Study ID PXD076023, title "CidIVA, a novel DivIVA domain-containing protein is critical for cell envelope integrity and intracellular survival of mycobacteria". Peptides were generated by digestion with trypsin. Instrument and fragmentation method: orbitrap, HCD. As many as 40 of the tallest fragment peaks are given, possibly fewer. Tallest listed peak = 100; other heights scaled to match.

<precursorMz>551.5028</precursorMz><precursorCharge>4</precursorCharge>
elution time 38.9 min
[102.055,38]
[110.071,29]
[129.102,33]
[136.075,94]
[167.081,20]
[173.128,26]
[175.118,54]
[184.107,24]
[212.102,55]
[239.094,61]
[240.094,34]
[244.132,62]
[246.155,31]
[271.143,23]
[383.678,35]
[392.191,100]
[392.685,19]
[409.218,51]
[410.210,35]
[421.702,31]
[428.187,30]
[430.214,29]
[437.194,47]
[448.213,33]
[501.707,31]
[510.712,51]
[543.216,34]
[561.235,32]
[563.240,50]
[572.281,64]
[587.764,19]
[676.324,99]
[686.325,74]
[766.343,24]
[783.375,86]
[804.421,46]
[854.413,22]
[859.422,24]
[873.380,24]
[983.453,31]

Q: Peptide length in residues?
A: 19 residues in total.

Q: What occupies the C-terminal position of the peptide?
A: Arginine (R)

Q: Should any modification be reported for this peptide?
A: Yes, it carries oxidation on M9.

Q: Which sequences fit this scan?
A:
1) ESHPHDVAM[Oxidation]TVEAPNYYAR, probability 99%

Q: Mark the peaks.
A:
- 102.055: a1
- 110.071: immonium H
- 136.075: immonium Y
- 175.118: y1
- 184.107: PN-CO internal
- 212.102: PN internal
- 246.155: y2
- 383.678: y6-NH3²⁺
- 392.191: y6²⁺
- 409.218: y3
- 428.187: b8-H2O²⁺
- 437.194: b8²⁺
- 501.707: b9-H2O²⁺
- 510.712: b9²⁺
- 561.235: b10²⁺
- 572.281: y4
- 686.325: y5
- 766.343: y6-NH3
- 783.375: y6
- 854.413: y7
- 873.380: b8
- 983.453: y8

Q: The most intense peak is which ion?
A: Peak at m/z 392.191, assigned y6²⁺: the last 6 residues (PNYYAR), charge 2+.

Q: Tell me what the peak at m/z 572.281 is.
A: For m/z 572.281, the assignment is y4: the last 4 residues (YYAR), charge 1+.